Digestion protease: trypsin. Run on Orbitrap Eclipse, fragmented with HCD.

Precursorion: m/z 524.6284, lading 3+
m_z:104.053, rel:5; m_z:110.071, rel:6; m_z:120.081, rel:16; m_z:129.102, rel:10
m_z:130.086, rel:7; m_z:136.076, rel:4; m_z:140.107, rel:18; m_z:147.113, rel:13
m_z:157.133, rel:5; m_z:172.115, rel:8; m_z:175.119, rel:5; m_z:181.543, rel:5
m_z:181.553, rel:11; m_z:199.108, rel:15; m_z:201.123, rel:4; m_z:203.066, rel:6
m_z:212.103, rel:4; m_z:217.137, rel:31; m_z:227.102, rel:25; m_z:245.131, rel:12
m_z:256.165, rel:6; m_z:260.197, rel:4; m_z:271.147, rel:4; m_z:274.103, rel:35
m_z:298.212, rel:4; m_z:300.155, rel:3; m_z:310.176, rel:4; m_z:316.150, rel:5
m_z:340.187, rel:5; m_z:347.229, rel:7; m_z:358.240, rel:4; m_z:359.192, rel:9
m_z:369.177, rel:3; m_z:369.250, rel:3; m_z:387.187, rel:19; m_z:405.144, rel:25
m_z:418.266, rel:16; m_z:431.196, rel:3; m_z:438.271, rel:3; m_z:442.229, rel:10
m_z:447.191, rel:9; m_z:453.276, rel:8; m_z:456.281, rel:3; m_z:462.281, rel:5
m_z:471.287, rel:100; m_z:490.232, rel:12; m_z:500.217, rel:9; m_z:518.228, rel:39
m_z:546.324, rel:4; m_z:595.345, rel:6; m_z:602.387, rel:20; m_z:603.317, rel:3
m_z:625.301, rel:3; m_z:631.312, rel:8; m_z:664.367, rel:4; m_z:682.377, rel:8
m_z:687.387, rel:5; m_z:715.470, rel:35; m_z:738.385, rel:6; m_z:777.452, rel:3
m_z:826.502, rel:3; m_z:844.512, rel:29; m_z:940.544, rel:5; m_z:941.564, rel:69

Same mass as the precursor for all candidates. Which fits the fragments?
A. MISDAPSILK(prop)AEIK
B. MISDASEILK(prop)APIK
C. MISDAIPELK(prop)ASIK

Choice C, MISDAIPELK(prop)ASIK.

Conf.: 90%
Assignments: 471.287 y8++ | 941.564 y8+ | 518.228 b5+ | 274.103 int SDA | 715.470 y6+ | 217.137 a2+ | 844.512 y7+ | 227.102 int PE | 602.387 y5+ | 387.187 int ISDA | 418.266 y4+ | 199.108 int PE-CO | 147.113 y1+ | 490.232 a5+ | 245.131 b2+ | 129.102 y1-H2O+ | 500.217 b5-H2O+ | 447.191 b4+ | 631.312 b6+ | 682.377 int PELK(prop)AS | 130.086 y1-NH3+ | 347.229 y3+ | 595.345 int PELK(prop)A | 203.066 int SD | 256.165 int K(prop)A | 462.281 y8-H2O++ | 104.053 M immonium | 340.187 int IPE | 316.150 int ISD | 298.212 int LK(prop) | 201.123 y4-NH3++ | 358.240 y6++ | 260.197 y2+ | 603.317 a6+ | 456.281 int LK(prop)AS | 300.155 int DAI | 369.250 int LK(prop)A | 826.502 y7-H2O+